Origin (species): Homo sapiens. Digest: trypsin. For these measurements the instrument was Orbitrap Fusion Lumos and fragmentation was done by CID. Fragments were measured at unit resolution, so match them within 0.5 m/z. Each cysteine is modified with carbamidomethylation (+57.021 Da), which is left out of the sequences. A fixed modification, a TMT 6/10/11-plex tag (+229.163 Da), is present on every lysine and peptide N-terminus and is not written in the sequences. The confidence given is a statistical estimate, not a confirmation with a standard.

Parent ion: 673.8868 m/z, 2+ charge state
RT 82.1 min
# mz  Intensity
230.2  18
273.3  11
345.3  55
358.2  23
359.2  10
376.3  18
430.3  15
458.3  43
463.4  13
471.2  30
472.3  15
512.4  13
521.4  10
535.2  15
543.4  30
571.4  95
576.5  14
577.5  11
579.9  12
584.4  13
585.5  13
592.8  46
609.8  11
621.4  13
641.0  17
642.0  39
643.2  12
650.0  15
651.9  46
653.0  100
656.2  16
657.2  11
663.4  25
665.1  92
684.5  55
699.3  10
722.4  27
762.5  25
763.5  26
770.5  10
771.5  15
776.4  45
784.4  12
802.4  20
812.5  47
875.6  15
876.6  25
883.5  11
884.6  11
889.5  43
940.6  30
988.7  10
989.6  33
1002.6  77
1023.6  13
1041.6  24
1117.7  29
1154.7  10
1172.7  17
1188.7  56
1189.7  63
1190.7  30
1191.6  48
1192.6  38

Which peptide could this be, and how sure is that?
DLLIQQTMR (confidence 99%)

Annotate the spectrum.
571.4 = b3, 665.1 = p-H2O++, 1002.6 = y8, 684.5 = b4, 345.3 = b1, 812.5 = b5, 776.4 = y6, 889.5 = y7, 458.3 = b2, 543.4 = a3, 940.6 = b6, 663.4 = y5, 1041.6 = b7, 1172.7 = b8, 535.2 = y4, 430.3 = a2, 1023.6 = b7-H2O, 1154.7 = b8-H2O

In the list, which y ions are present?
y4, y5, y6, y7 and y8.

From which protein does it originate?
E3 ubiquitin-protein ligase UBR5 (UBR5, O95071), residues 2249 to 2257.

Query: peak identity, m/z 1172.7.
It is b8 at m/z 1172.7: the first 8 residues (DLLIQQTM), charge 1+.

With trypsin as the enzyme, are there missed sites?
No, none.